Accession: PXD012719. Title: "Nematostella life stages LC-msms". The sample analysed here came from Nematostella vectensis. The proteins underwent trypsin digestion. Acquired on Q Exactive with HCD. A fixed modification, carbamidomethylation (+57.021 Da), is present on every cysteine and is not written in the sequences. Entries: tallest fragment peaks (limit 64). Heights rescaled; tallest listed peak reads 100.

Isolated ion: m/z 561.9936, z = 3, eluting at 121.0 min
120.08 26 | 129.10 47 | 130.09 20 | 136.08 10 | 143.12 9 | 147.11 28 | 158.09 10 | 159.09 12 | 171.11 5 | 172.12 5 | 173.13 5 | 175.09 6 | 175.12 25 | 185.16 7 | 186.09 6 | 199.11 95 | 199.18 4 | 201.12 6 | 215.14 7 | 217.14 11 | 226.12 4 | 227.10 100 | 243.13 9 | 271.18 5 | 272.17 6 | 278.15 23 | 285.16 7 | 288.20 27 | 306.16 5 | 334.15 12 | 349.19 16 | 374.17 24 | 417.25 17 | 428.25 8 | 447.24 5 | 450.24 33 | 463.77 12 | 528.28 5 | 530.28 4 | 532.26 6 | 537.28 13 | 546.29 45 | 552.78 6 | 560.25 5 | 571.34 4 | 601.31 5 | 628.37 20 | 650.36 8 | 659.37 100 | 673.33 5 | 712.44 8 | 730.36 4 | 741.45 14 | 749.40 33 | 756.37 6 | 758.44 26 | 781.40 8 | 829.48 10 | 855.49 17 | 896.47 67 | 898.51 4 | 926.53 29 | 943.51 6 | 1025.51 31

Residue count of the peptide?
Peptide length = 15 residues.

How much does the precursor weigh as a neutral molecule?
1682.959 Da [(m/z − 1.00728) × 3].

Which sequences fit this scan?
KLSLEGINAVLEELR
ID confidence: confident, 99%
Could also be: n/a

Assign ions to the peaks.
y1-NH3 at 158.09 | y1 at 175.12 | y2-NH3 at 271.18 | int(GIN) at 285.16 | y2 at 288.20 | y3 at 417.25 | b8 2+ at 428.25 | b9 2+ at 463.77 | y4-H2O at 528.28 | y4 at 546.29 | b5 at 571.34 | b6 at 628.37 | y5 at 659.37 | b7 at 741.45 | y6 at 758.44 | y7 at 829.48 | b8 at 855.49 | b9 at 926.53 | y8 at 943.51

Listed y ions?
y1, y2, y3, y4, y5, y6, y7 and y8.

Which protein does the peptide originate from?
Vacuolar protein-sorting-associated protein 25 (NEMVEDRAFT_v1g161954, A7RRM9), residues 67 to 81.

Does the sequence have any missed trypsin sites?
It contains 1, located after K1.